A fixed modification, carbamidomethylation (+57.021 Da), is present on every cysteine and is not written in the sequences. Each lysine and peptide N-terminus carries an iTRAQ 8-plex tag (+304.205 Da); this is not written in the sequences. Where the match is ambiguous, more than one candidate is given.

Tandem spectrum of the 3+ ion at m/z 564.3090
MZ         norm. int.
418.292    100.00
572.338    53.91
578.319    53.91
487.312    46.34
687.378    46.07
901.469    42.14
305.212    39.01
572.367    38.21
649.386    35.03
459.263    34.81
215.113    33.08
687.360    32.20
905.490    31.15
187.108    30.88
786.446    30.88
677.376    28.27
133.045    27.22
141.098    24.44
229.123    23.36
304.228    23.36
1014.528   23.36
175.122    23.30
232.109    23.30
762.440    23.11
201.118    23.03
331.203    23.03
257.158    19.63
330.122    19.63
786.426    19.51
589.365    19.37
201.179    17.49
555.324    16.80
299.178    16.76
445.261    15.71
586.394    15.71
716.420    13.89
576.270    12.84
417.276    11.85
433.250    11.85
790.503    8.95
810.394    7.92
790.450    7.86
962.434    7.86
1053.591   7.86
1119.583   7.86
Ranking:
#1 ICVLDVDLQGVR 99%
Precursor mass error: -20.0 ppm
Share of listed intensity explained: 52%
Cleavages seen: 10 of 11
Fragment matches:
y1 175.122
y3 331.203
y4 459.263
y5 572.338
y6 687.378
y7 786.446
y8 901.469
y9 1014.528
b1 418.292
b2 578.319
b3 677.376
b5 905.490
b7 1119.583
y2-NH3 257.158
y5-NH3 555.324
a3 649.386
tag ion 305.212

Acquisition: The sample comes from Rattus norvegicus. Whole brains (3 pooled per tube) lysed in SDS buffer, reduced, alkylated, trypsin digested, iTRAQ 8-plex labelled, high-pH reversed-phase fractionated into 12 fractions, nano-LC C18 with data-dependent acquisition on a TripleTOF 5600. The digestion used trypsin. Instrument for these spectra: TripleTOF 5600.